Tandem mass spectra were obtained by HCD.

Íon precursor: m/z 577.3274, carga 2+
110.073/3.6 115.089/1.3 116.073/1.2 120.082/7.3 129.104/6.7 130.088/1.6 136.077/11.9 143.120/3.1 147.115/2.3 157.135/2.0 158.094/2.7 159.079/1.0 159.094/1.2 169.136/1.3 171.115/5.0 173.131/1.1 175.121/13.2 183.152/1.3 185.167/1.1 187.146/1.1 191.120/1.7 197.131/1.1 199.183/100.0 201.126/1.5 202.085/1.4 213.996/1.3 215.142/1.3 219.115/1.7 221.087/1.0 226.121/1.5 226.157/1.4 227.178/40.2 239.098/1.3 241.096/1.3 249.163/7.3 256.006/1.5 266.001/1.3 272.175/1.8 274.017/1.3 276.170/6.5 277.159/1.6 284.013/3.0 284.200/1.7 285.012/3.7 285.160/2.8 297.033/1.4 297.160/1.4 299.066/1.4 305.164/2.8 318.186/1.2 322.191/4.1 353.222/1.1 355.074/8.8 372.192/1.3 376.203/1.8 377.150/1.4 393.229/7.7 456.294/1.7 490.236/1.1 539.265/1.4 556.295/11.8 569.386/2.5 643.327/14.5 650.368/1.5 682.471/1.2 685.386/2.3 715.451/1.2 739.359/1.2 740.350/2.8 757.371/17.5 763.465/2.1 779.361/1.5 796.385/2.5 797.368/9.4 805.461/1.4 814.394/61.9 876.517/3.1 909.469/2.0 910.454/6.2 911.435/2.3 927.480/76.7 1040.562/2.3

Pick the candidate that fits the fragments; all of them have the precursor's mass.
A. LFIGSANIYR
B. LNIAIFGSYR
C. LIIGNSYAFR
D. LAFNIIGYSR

It is C, LIIGNSYAFR.

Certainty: high, 99%
Identified fragments:
F immonium 120.08
Y immonium 136.08
internal IG-28 143.12
y1-17 158.09
internal IG 171.12
y1 175.12
internal AF-28 191.12
a2 199.18
internal NS 202.09
internal AF 219.12
b2 227.18
internal IIG 284.20
internal IGN 285.16
y2-17 305.16
y2 322.19
internal IGNS 372.19
y3-17 376.20
y3 393.23
y4-17 539.27
y4 556.30
y5 643.33
y6-18 739.36
y6-17 740.35
y6 757.37
y7-18 796.39
y7-17 797.37
y7 814.39
y8-18 909.47
y8-17 910.45
y8 927.48
y9 1040.56